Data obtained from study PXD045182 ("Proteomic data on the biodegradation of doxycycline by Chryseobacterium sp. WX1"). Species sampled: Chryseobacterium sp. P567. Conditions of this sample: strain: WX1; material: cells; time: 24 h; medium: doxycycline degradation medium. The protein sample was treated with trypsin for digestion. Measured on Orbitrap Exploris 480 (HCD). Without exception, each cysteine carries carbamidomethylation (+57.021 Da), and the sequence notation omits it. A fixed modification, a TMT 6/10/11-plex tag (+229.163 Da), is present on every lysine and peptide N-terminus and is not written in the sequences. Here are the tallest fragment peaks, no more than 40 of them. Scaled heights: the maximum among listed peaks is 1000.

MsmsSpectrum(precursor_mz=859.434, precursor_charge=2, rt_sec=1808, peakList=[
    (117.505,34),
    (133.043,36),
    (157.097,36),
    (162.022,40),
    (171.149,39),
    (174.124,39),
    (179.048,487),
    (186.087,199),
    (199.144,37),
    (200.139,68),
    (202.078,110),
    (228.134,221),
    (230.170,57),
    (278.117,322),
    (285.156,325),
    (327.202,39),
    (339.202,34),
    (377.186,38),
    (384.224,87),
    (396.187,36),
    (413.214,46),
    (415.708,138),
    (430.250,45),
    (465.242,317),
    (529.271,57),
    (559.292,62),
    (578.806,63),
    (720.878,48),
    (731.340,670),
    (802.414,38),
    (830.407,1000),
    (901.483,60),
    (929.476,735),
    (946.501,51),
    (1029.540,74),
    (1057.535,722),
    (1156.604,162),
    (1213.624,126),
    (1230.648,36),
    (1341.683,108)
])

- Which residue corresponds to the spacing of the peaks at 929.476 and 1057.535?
  The residue mass of glutamine (Q) is 128.059, which matches the gap of 128.059.

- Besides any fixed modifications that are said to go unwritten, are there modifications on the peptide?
  No modifications to list.

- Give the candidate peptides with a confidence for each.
    AEEGDVVQVGQVVC (firm, 99%)

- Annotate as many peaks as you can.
  y1 (179.048) | y2 (278.117) | y3 (377.186) | b2 (430.250) | b3 (559.292) | b5 (731.340) | b6 (830.407) | b7 (929.476) | b8 (1057.535) | b9 (1156.604) | b10 (1213.624) | b11 (1341.683) | a6 (802.414) | a7 (901.483) | a8 (1029.540) | int. VG (157.097) | int. VV-CO (171.149) | int. GQ (186.087) | int. VV (199.144) | int. VQ-CO (200.139) | int. VQ (228.134) | int. QVG (285.156) | int. VVQ (327.202) | int. VQVG (384.224) | int. QVGQ (413.214) | imm(C(cam)) (133.043) | intact tag (230.170)

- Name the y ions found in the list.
  y1, y2 and y3.